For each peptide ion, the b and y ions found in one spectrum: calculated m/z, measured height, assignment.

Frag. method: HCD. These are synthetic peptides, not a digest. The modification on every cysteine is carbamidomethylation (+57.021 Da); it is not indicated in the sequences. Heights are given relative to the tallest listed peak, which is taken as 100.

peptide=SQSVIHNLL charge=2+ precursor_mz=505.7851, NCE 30
132.102 12 y_1
216.098 89 b_2
245.186 7 y_2
303.130 13 b_3
326.674 1 b_6^2
359.229 2 y_3
383.696 13 b_7^2
402.198 1 b_4
440.238 4 b_8^2
462.269 2 y_8^2
496.288 41 y_4
609.372 23 y_5
652.341 5 b_6
708.440 12 y_6
766.384 18 b_7
795.472 100 y_7
879.468 11 b_8

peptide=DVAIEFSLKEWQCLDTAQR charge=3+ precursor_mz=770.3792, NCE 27
159.092 16 W immonium
175.119 32 y_1
215.103 66 b_2
286.140 97 b_3
399.224 25 b_4
475.262 30 y_4
590.289 27 y_5
703.373 22 y_6
817.901 25 y_13^2
863.404 31 y_7
891.436 76 y_14^2
955.957 100 y_15^2
991.463 21 y_8
1012.499 36 y_16^2
1048.017 65 y_17^2
1177.542 19 y_9
1306.584 28 y_10

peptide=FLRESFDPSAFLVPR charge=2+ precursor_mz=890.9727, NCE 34
175.119 6 y_1
261.160 4 b_2
272.172 13 y_2
371.240 2 y_3
417.261 4 b_3
484.324 2 y_4
540.261 1 b_9^2
546.303 2 b_4
575.780 3 b_10^2
631.393 2 y_5
633.336 2 b_5
649.314 2 b_11^2
702.430 1 y_6
760.896 1 y_13^2
780.404 2 b_6
817.438 1 y_14^2
886.515 100 y_8
895.431 82 b_7
1001.541 3 y_9
1148.610 2 y_10
1150.553 6 b_10
1235.642 5 y_11
1297.621 6 b_11
1364.684 6 y_12
1410.705 4 b_12
1509.774 3 b_13

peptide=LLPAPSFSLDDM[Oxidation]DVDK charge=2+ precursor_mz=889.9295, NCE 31
147.113 3 y_1
227.175 11 b_2
262.140 4 y_2
324.228 6 b_3
361.208 3 y_3
395.265 3 b_4
476.235 1 y_4
600.758 1 y_10^2
623.271 5 y_5
644.274 1 y_11^2
692.800 100 y_12^2
728.319 11 y_13^2
738.297 6 y_6
776.845 45 y_14^2
833.387 5 y_15^2
853.324 8 y_7
966.408 7 y_8
1053.440 14 y_9
1200.509 8 y_10
1287.541 8 y_11
1384.594 30 y_12
1455.631 4 y_13
1552.684 7 y_14

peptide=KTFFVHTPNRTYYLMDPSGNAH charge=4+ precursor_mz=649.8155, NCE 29
156.077 75 y_1
227.114 11 y_2
230.150 3 b_2
243.109 2 y_5^2
291.635 74 y_6^2
349.149 10 y_7^2
380.711 15 b_6^2
398.178 13 y_4
431.235 11 b_7^2
485.210 25 y_5
498.261 5 b_12^3
552.616 12 b_13^3
582.263 100 y_6
590.310 8 b_14^3
623.355 12 b_5
672.333 20 b_16^3
697.290 28 y_7
740.681 4 y_19^3
746.888 9 b_12^2
760.414 7 b_6
789.704 9 y_20^3
814.395 4 b_21^3
823.387 12 y_21^3
868.396 28 y_15^2
884.962 42 b_14^2
918.920 7 y_16^2
950.482 8 b_15^2
987.450 5 y_17^2
1007.996 19 b_16^2

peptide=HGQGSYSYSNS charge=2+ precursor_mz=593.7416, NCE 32
106.050 10 y_1
195.088 15 b_2
220.093 33 y_2
307.125 14 y_3
323.146 12 b_3
359.151 14 b_7^2
380.168 9 b_4
467.200 26 b_5
484.199 6 b_9^2
630.263 64 b_6
717.295 100 b_7
880.358 50 b_8
967.390 40 b_9
1081.433 7 b_10

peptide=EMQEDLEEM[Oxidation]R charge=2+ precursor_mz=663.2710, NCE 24
175.119 13 y_1
261.090 17 b_2
322.154 21 y_2
389.149 17 b_3
404.679 2 y_6^2
451.197 57 y_3
469.200 8 y_7^2
518.192 7 b_4
533.229 52 y_8^2
580.240 96 y_4
598.750 15 y_9^2
633.218 7 b_5
693.324 61 y_5
746.303 7 b_6
808.351 92 y_6
875.345 2 b_7
937.393 100 y_7
1065.452 48 y_8

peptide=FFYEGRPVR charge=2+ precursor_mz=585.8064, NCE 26
175.119 89 y_1
292.685 100 y_5^2
295.144 59 b_2
371.240 37 y_3
438.738 20 y_7^2
458.207 15 b_3
512.272 27 y_8^2
584.363 16 y_5
800.373 29 b_6
876.469 22 y_7
996.494 69 b_8

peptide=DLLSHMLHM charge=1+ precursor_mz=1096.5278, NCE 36
150.058 1 y_1
229.118 11 b_2
287.117 44 y_2
342.202 9 b_3
400.201 19 y_3
429.234 7 b_4
531.242 18 y_4
566.293 77 b_5
668.301 16 y_5
697.334 100 b_6
755.333 11 y_6
810.418 45 b_7
868.417 3 y_7
947.477 10 b_8
981.501 3 y_8